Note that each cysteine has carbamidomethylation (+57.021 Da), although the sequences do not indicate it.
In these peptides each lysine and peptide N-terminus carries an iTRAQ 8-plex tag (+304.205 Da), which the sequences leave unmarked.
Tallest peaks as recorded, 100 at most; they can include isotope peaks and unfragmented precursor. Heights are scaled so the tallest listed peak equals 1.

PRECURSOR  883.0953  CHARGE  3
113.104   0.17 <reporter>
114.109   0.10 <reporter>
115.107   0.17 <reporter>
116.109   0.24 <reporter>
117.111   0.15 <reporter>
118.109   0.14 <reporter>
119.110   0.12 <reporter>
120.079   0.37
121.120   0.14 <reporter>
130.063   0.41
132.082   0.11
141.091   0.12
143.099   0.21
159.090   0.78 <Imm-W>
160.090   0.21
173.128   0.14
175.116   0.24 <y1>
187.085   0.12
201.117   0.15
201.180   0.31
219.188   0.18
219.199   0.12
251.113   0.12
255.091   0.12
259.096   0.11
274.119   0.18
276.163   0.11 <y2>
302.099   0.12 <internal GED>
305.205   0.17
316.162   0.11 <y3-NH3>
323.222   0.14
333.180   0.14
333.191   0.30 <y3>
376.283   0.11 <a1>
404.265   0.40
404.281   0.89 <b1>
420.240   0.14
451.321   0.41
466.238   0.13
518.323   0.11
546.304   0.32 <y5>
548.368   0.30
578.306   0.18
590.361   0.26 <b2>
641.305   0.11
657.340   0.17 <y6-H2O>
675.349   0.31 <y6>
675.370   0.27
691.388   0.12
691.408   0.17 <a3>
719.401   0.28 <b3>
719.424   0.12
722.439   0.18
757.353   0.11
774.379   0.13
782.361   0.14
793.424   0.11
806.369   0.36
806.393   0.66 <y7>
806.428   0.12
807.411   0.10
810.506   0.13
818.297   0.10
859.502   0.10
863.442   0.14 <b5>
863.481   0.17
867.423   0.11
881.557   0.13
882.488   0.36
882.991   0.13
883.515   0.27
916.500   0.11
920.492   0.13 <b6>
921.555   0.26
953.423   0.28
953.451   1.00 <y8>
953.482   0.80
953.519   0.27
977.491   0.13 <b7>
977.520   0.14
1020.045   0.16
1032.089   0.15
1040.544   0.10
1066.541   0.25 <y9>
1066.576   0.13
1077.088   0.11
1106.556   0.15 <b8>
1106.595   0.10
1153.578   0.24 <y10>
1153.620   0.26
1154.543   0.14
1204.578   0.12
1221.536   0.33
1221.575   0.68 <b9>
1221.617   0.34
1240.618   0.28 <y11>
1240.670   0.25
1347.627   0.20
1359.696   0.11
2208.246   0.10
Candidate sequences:
- VWEGSGGEDWSSLFMENVGTR (0.99)
Mods: only the fixed ones; Elemental formula: C109[13C]7H171N30[15N]O38S; Theoretical neutral mass: 2646.2327 Da; Precursor mass error: +11.8 ppm; Taxon: Arachis hypogaea; Residues whose order the peaks leave open: G4-S5, N17-V18

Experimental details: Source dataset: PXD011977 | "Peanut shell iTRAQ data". The specimen is from Arachis hypogaea. Proteins were proteolysed with trypsin. Mass spectrometer used: TripleTOF 5600.